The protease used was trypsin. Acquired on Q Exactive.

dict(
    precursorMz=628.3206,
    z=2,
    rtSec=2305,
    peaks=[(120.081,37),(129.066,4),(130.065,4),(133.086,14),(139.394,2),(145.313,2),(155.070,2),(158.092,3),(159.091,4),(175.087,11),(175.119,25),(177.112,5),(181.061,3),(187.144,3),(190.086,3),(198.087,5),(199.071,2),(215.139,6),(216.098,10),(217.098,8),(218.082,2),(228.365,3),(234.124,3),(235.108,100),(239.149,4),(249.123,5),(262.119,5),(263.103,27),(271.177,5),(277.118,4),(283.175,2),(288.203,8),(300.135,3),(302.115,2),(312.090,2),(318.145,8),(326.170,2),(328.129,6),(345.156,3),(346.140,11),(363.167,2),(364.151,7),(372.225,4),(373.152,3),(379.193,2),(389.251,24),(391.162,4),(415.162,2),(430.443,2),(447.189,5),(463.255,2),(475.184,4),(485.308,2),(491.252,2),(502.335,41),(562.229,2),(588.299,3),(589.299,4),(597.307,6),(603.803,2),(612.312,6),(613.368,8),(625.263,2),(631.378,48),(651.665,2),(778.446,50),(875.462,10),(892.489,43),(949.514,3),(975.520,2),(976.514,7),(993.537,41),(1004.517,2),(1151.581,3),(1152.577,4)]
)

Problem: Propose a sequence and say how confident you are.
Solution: DFTNFEITIR
How sure: firm

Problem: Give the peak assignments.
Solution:
| m/z | ion |
|---|---|
| 120.081 | immonium F |
| 158.092 | y1-NH3 |
| 175.119 | y1 |
| 187.144 | int IT-CO |
| 198.087 | int TN-H2O |
| 215.139 | int IT |
| 216.098 | int TN |
| 234.124 | int NF-CO |
| 235.108 | a2 |
| 249.123 | int FT |
| 262.119 | int NF |
| 263.103 | b2 |
| 271.177 | y2-NH3 |
| 277.118 | int FE |
| 288.203 | y2 |
| 345.156 | int FTN-H2O |
| 346.140 | b3-H2O |
| 363.167 | int FTN |
| 364.151 | b3 |
| 372.225 | y3-NH3 |
| 373.152 | int NFE-H2O |
| 389.251 | y3 |
| 391.162 | int NFE |
| 485.308 | y4-NH3 |
| 491.252 | int FEIT |
| 502.335 | y4 |
| 613.368 | y5-H2O |
| 625.263 | b5 |
| 631.378 | y5 |
| 778.446 | y6 |
| 875.462 | y7-NH3 |
| 892.489 | y7 |
| 975.520 | y8-H2O |
| 976.514 | y8-NH3 |
| 993.537 | y8 |

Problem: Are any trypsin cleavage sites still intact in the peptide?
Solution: No missed cleavages.

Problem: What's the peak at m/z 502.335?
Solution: The signal at m/z 502.335 corresponds to y4, namely the last 4 residues (ITIR), charge 1+.